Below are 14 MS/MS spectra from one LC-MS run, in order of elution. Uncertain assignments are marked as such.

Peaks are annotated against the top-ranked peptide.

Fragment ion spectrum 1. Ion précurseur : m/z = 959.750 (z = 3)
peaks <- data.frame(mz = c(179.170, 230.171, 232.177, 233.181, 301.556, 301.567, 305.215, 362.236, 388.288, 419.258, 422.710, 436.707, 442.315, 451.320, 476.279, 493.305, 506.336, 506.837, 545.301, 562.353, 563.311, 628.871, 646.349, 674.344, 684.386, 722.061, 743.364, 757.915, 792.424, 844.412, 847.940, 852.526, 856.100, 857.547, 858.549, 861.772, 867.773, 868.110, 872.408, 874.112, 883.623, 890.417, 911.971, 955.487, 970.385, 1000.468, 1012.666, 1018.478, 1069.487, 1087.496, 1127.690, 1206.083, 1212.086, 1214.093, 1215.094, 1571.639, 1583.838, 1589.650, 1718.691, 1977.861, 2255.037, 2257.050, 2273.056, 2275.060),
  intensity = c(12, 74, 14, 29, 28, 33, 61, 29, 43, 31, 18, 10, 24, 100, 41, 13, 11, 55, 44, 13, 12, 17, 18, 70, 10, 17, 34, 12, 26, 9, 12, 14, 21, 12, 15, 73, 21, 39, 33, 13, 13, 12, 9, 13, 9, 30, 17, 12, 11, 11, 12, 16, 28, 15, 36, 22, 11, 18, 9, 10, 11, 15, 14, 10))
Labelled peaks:
305.215	whole tag
362.236	b1
419.258	b2
442.315	y2(2+)
451.320	y1
476.279	b3
506.837	y3(2+)
545.301	b4-H3PO4
628.871	y5(2+)
674.344	b5-H3PO4
684.386	y6-H2O(2+)
757.915	y7(2+)
792.424	y8-H3PO4(2+)
883.623	y2
970.385	b7-H3PO4
1012.666	y3
1127.690	y4
1583.838	y8-H3PO4
Putative IDs:
1. (+304.21)-GGGS(+79.97)ES(+79.97)EQS(+79.97)EEEDEK(+304.21)K(+304.21) (45%)

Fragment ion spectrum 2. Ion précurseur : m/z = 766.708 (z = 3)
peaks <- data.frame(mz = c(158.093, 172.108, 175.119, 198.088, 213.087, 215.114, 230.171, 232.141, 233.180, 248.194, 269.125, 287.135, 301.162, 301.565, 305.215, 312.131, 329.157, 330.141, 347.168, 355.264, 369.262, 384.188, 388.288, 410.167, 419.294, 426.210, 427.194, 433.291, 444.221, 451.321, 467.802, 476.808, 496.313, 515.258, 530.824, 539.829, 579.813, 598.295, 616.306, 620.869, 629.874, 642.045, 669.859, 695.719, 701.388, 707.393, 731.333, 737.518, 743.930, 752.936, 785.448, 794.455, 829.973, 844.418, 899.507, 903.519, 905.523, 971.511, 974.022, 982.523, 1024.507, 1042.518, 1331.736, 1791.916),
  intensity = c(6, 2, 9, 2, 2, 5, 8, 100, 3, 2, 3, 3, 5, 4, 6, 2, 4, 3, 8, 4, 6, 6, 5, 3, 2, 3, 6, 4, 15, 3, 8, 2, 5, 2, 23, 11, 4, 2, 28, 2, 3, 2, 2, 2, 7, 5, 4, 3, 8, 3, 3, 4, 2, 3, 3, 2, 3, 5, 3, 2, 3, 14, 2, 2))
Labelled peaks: none
Putative IDs: not identified

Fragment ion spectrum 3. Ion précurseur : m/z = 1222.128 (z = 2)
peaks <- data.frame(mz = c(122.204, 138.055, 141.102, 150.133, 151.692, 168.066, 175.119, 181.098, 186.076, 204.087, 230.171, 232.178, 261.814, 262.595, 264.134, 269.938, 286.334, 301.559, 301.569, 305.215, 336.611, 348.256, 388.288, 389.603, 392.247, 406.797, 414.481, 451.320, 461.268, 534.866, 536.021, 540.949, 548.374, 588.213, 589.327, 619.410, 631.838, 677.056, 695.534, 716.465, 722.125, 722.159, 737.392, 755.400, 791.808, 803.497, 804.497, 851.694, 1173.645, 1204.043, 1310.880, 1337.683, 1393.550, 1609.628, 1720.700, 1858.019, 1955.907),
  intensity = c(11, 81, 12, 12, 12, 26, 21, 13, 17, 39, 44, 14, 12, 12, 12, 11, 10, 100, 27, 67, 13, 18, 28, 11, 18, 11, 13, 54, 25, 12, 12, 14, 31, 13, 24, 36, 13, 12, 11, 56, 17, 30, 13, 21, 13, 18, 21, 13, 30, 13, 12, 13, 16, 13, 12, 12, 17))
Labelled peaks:
305.215	whole tag
392.247	b1
451.320	y1
461.268	b2-H3PO4
589.327	b3-H3PO4
619.410	y3
716.465	y4
803.497	y5
804.497	y5+i
1173.645	y9
Putative IDs:
1. (+304.21)-SS(+79.97)QPSPTTVPASDSPPAK(+304.21) as its M+1 isotope (45%)
2. (+304.21)-SSQPS(+79.97)PTTVPASDSPPAK(+304.21) as its M+1 isotope (35%)

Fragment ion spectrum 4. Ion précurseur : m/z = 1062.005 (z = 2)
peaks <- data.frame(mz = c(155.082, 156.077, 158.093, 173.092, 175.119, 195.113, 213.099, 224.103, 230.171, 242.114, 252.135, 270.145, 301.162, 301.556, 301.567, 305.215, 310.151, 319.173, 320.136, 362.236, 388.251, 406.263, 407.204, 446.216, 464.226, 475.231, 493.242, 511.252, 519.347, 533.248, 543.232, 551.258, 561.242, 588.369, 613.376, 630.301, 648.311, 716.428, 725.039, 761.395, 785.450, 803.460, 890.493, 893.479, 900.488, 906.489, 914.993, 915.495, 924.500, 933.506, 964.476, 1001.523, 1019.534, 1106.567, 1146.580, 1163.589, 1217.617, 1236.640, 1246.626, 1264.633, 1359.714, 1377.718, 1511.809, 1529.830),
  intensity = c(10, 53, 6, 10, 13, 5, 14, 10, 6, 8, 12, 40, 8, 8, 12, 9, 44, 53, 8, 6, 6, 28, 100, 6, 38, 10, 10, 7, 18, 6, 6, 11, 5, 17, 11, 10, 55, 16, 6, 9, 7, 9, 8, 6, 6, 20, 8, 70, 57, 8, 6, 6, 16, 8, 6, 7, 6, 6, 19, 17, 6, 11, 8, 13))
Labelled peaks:
155.082	int. GP
156.077	y1
195.113	int. PP
213.099	y2
224.103	int. PSG-H2O
242.114	int. PSG
252.135	int. GPP
305.215	whole tag
310.151	y3
406.263	b1
407.204	y4
464.226	y5
493.242	int. PSGPPG
519.347	b2
533.248	y6-H2O
551.258	y6
588.369	b3-H3PO4
630.301	y7-H2O
648.311	y7
716.428	b4-H3PO4
761.395	y8
803.460	b5-H3PO4
890.493	b6-H3PO4
1019.534	b7-H3PO4
1106.567	b8-H3PO4
1163.589	b9-H3PO4
1264.633	b10-H3PO4
1377.718	b11-H3PO4
Putative IDs:
1. (+304.21)-TLS(+79.97)QSSESGTLPSGPPGH (70%)
2. (+304.21)-TLSQS(+79.97)SESGTLPSGPPGH (15%)
3. (+304.21)-TLSQSS(+79.97)ESGTLPSGPPGH (5%)
Protein's organism: Mus musculus

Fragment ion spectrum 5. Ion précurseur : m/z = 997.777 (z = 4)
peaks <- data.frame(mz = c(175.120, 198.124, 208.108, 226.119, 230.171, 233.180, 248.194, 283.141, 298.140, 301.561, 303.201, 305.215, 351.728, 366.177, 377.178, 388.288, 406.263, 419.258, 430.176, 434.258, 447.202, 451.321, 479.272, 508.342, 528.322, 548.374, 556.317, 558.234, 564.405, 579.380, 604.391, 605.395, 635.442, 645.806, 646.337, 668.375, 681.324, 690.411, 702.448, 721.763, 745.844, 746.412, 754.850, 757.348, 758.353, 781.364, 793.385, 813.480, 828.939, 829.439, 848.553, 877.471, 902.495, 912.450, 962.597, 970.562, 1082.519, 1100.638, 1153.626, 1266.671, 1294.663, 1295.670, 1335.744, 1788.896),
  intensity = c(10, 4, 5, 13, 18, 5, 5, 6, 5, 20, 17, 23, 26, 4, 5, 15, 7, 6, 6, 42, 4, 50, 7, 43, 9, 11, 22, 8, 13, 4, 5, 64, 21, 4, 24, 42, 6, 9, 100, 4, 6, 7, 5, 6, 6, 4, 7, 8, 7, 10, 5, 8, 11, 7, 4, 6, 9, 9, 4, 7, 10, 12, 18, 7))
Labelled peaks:
198.124	int. PQ-CO
226.119	int. PQ
283.141	int. PQG
303.201	y3(2+)
305.215	whole tag
351.728	y4(2+)
406.263	a1
430.176	int. PQGM(+15.99)
434.258	b1
451.321	y1
479.272	int. PPQR
508.342	y2
558.234	int. PQGM(+15.99)Q
605.395	y3
646.337	b3
668.375	b7-H3PO4(2+)
702.448	y4
813.480	y5-NH3
970.562	y7-CH4SO
1335.744	b7-H3PO4
Putative IDs:
1. (+304.21)-EPDSSK(+304.21)T(+79.97)PPQRPPPQGGPGQPQGM(+15.99)QPPGK(+304.21) as its M+2 isotope (60%)
2. (+304.21)-EPDS(+79.97)SK(+304.21)TPPQRPPPQGGPGQPQGM(+15.99)QPPGK(+304.21) as its M+2 isotope (15%)
3. (+304.21)-EPDSS(+79.97)K(+304.21)TPPQRPPPQGGPGQPQGM(+15.99)QPPGK(+304.21) as its M+2 isotope (10%)
Protein's organism: Mus musculus

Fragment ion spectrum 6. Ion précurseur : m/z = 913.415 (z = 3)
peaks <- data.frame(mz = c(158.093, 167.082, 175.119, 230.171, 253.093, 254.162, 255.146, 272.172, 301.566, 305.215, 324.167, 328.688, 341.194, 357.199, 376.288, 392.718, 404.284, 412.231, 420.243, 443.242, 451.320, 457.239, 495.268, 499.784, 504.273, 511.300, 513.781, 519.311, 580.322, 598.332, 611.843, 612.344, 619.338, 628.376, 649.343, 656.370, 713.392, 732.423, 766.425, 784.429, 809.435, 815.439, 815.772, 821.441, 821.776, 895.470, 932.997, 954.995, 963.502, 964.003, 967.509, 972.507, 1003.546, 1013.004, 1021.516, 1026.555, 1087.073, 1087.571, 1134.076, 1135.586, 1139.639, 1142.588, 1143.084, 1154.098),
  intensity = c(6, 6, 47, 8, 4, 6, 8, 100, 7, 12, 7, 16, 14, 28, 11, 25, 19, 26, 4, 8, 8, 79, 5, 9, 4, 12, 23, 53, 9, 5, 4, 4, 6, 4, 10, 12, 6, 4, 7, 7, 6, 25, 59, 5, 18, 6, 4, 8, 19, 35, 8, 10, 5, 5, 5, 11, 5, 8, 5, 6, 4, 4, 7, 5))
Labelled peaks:
158.093	y1-NH3
175.119	y1
253.093	int. DH
254.162	y2-H2O
255.146	y2-NH3
272.172	y2
305.215	whole tag
328.688	b3(2+)
341.194	y3-H3PO4
357.199	b4(2+)
376.288	a1
392.718	b5(2+)
404.284	b1
412.231	y4-H3PO4
457.239	b6(2+)
511.300	y5-H3PO4
513.781	b7(2+)
519.311	b2
598.332	y6-H3PO4
611.843	b9-H2O(2+)
612.344	b9-H2O(2+)+i
628.376	a3
656.370	b3
713.392	b4
766.425	b5-H2O
784.429	b5
1026.555	b7
1139.639	b8
Putative IDs:
1. (+304.21)-VDHGAEIITQS(+79.97)PS(+79.97)RSSVAS(+79.97)PR (20%)
2. (+304.21)-VDHGAEIITQS(+79.97)PSRS(+79.97)SVAS(+79.97)PR (20%)
3. (+304.21)-VDHGAEIIT(+79.97)QS(+79.97)PSRSSVAS(+79.97)PR (15%)
4. (+304.21)-VDHGAEIIT(+79.97)QSPSRS(+79.97)SVAS(+79.97)PR (10%)

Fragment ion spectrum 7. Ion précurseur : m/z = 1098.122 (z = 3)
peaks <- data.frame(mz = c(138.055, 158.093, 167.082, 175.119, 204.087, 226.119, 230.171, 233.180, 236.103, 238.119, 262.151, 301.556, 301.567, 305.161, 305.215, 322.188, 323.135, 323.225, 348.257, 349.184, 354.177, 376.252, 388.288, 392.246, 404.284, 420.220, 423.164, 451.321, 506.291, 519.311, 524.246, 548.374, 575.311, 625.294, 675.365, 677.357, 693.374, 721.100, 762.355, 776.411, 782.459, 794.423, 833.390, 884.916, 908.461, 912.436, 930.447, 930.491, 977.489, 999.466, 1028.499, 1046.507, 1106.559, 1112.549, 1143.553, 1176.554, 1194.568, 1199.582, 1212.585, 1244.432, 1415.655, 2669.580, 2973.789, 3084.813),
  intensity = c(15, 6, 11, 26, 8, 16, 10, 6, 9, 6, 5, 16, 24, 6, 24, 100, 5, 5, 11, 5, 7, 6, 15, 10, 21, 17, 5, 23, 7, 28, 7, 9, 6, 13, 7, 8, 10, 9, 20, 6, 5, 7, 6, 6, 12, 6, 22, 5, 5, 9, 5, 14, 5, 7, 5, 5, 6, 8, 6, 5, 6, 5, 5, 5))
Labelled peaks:
158.093	y1-NH3
175.119	y1
226.119	int. PQ
305.161	y2-NH3
305.215	whole tag
322.188	y2
354.177	int. PQQ
404.284	b1
519.311	b2
524.246	y4
625.294	y5
675.365	b4-H2O
693.374	b4
762.355	y6
776.411	b5-H2O
794.423	b5
833.390	y7
884.916	y16-H3PO4(2+)
908.461	b6
912.436	y8-H2O
930.447	y8
977.489	b7-H2O
999.466	y9-H3PO4
1112.549	y10-H3PO4
1199.582	y11-H3PO4
1415.655	y13-H3PO4
Putative IDs:
1. (+304.21)-VDSSTNSS(+79.97)PS(+79.97)PQQSESLS(+79.97)PAHTSDFR (40%)
2. (+304.21)-VDSSTNS(+79.97)SPS(+79.97)PQQSESLS(+79.97)PAHTSDFR (35%)
3. (+304.21)-VDSSTNS(+79.97)S(+79.97)PSPQQSESLS(+79.97)PAHTSDFR (25%)
Protein's organism: Mus musculus

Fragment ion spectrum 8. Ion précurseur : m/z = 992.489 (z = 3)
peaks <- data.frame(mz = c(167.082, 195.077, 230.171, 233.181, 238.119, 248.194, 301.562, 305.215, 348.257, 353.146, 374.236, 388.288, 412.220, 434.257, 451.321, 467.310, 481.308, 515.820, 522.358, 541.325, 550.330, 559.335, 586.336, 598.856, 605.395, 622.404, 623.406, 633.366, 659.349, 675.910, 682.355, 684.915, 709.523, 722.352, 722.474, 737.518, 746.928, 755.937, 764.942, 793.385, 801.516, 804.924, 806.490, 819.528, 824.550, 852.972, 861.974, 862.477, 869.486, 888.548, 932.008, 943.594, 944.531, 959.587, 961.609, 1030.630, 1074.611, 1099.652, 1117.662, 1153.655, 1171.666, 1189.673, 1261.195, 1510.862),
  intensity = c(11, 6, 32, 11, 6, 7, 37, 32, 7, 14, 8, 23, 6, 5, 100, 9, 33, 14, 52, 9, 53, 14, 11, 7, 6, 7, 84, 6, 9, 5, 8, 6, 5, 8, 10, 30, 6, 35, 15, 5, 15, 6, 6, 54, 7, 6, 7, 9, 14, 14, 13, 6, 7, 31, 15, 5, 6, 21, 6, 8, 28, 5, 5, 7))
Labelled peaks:
305.215	whole tag
451.321	y1
481.308	b3(2+)
515.820	b4-H3PO4(2+)
522.358	y2
559.335	b5-H3PO4(2+)
586.336	y9-H3PO4(2+)
605.395	y3-H2O
623.406	y3
709.523	a1
722.474	y4
737.518	b1
801.516	y5-H2O
804.924	b9-H3PO4(2+)
819.528	y5
824.550	b2
888.548	y6-H3PO4
943.594	b3-H2O
959.587	y7-H3PO4
961.609	b3
1030.630	b4-H3PO4
1074.611	y8-H3PO4
1117.662	b5-H3PO4
1171.666	y9-H3PO4
Putative IDs:
1. (+304.21)-K(+304.21)SHS(+79.97)SPS(+79.97)LNPDAS(+79.97)PVTAK(+304.21) (85%)
2. (+304.21)-K(+304.21)SHSS(+79.97)PS(+79.97)LNPDAS(+79.97)PVTAK(+304.21) (10%)
Protein's organism: Mus musculus

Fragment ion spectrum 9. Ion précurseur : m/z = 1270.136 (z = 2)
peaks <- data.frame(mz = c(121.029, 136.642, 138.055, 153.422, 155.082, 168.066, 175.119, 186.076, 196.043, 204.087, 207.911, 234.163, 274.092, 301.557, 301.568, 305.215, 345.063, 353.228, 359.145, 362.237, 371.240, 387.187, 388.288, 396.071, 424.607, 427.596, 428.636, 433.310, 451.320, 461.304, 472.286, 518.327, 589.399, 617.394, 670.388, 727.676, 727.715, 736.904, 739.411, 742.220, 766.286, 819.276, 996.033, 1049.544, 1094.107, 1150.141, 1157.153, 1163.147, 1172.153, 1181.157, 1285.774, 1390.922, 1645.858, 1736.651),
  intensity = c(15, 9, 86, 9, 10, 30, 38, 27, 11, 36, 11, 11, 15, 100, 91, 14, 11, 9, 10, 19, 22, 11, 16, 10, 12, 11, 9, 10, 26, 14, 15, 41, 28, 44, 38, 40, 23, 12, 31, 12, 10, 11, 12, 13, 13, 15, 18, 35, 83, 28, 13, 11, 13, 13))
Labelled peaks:
175.119	y1
305.215	whole tag
353.228	y3-H2O
362.237	b1
371.240	y3
433.310	a2
461.304	b2
472.286	y4
518.327	b3
589.399	a4
617.394	b4
670.388	y6
739.411	y7-H3PO4
Putative IDs:
1. (+304.21)-GVGVPSS(+79.97)PVRAPPDS(+79.97)PTTPVR as its M+2 isotope (50%)
2. (+304.21)-GVGVPS(+79.97)SPVRAPPDS(+79.97)PTTPVR as its M+2 isotope (40%)
Protein's organism: Mus musculus

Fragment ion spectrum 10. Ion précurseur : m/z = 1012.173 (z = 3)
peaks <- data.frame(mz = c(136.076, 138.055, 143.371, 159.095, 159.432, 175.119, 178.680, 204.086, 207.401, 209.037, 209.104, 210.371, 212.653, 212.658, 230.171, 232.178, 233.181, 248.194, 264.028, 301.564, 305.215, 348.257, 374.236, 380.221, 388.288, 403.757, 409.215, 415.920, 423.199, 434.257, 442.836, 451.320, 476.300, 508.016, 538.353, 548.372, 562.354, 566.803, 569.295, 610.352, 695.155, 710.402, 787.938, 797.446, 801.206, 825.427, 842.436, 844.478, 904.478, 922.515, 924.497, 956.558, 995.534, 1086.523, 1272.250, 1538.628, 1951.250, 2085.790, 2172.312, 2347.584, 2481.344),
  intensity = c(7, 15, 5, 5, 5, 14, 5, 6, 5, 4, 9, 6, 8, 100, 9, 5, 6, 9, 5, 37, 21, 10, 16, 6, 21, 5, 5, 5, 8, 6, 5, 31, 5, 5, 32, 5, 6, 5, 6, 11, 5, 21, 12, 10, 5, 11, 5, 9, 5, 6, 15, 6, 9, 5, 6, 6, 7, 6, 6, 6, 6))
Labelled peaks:
305.215	whole tag
451.320	y1
538.353	y2
566.803	y8(2+)
710.402	y4
825.427	y5
924.497	y6
995.534	y7
Putative IDs:
1. (+304.21)-S(+79.97)AK(+304.21)S(+79.97)EESLTSLHAVDGDSK(+304.21) as its M+1 isotope (25%)
2. (+304.21)-S(+79.97)AK(+304.21)SEES(+79.97)LTSLHAVDGDSK(+304.21) as its M+1 isotope (20%)
3. (+304.21)-S(+79.97)AK(+304.21)SEESLTS(+79.97)LHAVDGDSK(+304.21) as its M+1 isotope (15%)
4. (+304.21)-S(+79.97)AK(+304.21)SEESLT(+79.97)SLHAVDGDSK(+304.21) as its M+1 isotope (15%)

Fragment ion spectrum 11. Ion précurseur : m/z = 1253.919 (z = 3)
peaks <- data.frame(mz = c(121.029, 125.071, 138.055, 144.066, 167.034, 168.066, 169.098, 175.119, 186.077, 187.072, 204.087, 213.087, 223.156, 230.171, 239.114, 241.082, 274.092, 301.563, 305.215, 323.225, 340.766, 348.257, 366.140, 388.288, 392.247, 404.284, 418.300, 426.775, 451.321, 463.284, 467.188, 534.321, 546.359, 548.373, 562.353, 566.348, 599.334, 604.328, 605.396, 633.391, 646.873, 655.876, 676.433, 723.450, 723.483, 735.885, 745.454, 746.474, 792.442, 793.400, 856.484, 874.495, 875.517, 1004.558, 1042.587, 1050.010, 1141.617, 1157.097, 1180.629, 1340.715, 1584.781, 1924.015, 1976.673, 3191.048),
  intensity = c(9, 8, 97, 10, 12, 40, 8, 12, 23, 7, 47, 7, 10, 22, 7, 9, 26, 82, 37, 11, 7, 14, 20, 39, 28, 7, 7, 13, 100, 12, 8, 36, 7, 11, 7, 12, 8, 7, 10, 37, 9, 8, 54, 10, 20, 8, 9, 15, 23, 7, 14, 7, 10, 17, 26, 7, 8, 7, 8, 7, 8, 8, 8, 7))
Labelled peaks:
305.215	whole tag
392.247	b1
451.321	y1
463.284	b2
467.188	int. EEHA
534.321	b3
562.353	y2-NH3
605.396	a4
633.391	b4
676.433	y3
745.454	y4-H3PO4
746.474	b5
874.495	y5-H3PO4
875.517	b6
1004.558	b7
1042.587	y7-H3PO4
1141.617	b8
1340.715	b10
1584.781	b12
Putative IDs:
1. (+304.21)-SAAVLEEHAQEDTAQETHLSS(+79.97)PAES(+79.97)PQK(+304.21) as its M+1 isotope (55%)
2. (+304.21)-SAAVLEEHAQEDTAQETHLS(+79.97)SPAES(+79.97)PQK(+304.21) as its M+1 isotope (30%)
3. (+304.21)-SAAVLEEHAQEDTAQET(+79.97)HLSSPAES(+79.97)PQK(+304.21) as its M+1 isotope (10%)
4. (+304.21)-SAAVLEEHAQEDT(+79.97)AQETHLSSPAES(+79.97)PQK(+304.21) as its M+1 isotope (5%)
Protein's organism: Mus musculus

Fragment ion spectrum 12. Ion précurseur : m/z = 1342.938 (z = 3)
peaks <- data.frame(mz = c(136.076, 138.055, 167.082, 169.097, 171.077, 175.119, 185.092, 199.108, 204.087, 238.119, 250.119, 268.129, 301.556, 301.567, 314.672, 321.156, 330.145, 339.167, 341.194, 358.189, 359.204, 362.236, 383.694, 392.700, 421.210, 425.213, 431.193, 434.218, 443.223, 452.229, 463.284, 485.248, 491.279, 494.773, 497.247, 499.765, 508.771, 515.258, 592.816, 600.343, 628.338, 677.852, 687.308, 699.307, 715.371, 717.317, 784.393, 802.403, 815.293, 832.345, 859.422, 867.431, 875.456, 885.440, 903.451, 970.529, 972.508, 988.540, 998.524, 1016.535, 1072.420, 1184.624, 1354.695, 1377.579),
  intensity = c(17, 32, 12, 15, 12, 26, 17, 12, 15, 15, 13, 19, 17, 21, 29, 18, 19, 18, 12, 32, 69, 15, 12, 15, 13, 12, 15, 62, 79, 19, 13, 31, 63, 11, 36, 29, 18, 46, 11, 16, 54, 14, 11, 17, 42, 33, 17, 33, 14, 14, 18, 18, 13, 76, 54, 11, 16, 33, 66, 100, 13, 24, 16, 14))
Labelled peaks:
136.076	imm Y
167.082	int. PS-H2O
169.097	int. PA
175.119	y1
185.092	int. PS
199.108	int. TP
314.672	b3(2+)
341.194	y3-H2O
358.189	b4(2+)
359.204	y3
362.236	b1
392.700	b5-H2O(2+)
443.223	b6-H2O(2+)
452.229	b6(2+)
463.284	a2
491.279	b2
499.765	b7-H2O(2+)
508.771	b7(2+)
515.258	y5-H3PO4
592.816	b9(2+)
600.343	a3
628.338	b3
677.852	b11-H2O(2+)
715.371	b4
717.317	y7-H3PO4
784.393	b5-H2O
802.403	b5
815.293	y7
832.345	y8-H3PO4
875.456	a6
885.440	b6-H2O
903.451	b6
988.540	a7
998.524	b7-H2O
1016.535	b7
1184.624	b9
1354.695	b11-H2O
1377.579	y13-H3PO4
Putative IDs:
1. (+304.21)-GEHSSTLPASTPSYTSGTSPTSLSSLEEDSDSS(+79.97)PSR as its M+1 isotope (80%)
2. (+304.21)-GEHSSTLPASTPSYTSGTSPTSLSSLEEDSDS(+79.97)SPSR as its M+1 isotope (5%)
Protein's organism: Mus musculus

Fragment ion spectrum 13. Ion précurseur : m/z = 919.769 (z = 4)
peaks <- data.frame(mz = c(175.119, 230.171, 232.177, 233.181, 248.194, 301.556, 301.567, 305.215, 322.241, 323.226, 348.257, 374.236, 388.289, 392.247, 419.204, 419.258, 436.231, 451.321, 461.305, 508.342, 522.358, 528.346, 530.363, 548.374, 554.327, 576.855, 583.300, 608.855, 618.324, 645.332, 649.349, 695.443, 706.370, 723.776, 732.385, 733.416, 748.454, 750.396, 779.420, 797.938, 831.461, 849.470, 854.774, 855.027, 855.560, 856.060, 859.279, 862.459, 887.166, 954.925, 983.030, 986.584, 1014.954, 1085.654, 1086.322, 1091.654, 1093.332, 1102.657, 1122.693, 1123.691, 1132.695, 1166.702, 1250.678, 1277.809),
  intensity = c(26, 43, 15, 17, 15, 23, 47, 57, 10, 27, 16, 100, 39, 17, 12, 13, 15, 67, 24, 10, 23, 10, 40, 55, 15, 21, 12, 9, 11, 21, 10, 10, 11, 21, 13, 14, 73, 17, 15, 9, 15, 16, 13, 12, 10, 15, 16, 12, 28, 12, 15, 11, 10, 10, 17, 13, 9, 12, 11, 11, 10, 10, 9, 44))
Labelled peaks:
305.215	whole tag
451.321	y1
522.358	y2
618.324	b3-H3PO4
706.370	b7-H3PO4(2+)
748.454	y4
855.560	y7(2+)
856.060	y7(2+)+i
1123.691	y12-NH3(2+)
1166.702	y13-H3PO4(2+)
1277.809	y6
Putative IDs:
1. (+304.21)-S(+79.97)PM(+15.99)PK(+304.21)S(+79.97)PVEEVK(+304.21)PK(+304.21)PEAK(+304.21) as its M+1 isotope (90%)
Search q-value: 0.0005 | Protein's organism: Mus musculus

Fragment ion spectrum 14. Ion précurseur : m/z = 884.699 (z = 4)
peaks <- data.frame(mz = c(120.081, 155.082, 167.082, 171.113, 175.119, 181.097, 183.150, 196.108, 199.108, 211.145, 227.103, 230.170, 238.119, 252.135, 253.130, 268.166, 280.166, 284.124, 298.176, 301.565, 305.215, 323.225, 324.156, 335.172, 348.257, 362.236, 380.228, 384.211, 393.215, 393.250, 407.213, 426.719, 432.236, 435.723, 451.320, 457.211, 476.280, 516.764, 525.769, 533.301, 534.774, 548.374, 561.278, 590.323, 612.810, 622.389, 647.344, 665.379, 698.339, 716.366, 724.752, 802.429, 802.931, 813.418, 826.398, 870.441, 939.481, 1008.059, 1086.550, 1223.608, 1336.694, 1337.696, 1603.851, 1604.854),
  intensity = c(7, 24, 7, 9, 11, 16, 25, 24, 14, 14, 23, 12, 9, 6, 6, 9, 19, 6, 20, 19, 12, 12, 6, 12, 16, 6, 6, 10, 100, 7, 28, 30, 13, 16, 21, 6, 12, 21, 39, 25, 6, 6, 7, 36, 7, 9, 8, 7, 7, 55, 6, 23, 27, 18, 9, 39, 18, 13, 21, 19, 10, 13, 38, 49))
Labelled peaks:
120.081	imm F
175.119	y1
252.135	int. PGP
268.166	int. LPG
280.166	int. PLS-H2O
284.124	int. GPE
298.176	int. PLS
305.215	whole tag
324.156	int. PEP
362.236	b1
432.236	y3
476.280	b3
533.301	b4
534.774	y8-H2O(2+)
561.278	y4
590.323	b5
647.344	b6
665.379	int. PGILHF
698.339	y5
716.366	b7-H3PO4
802.429	y13(2+)
802.931	y13(2+)+i
813.418	b8-H3PO4
826.398	y6
870.441	b9-H3PO4
939.481	y7
1086.550	y8
1223.608	y9
1336.694	y10
1337.696	y10+i
1603.851	y13
1604.854	y13+i
Putative IDs:
1. (+304.21)-GGGGGGS(+79.97)PGPTAGPEPLSLPGILHFIQHEWAR as its M+2 isotope (99%)
Protein's organism: Mus musculus

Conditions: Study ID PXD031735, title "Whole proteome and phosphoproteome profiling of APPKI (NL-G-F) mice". Taxon: Mus musculus. Brain proteome and phosphoproteome of APP knock-in (NL-G-F) mice were profiled with TMT labelling and compared with wild type controls to understand molecular changes in amyloid pathology. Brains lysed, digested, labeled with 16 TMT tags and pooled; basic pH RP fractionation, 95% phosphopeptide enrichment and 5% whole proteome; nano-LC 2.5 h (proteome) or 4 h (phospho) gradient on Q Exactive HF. Experimental condition: material: brain. For digestion, trypsin was used. The fragmentation method was HCD, and the measurements were made on Q Exactive HF.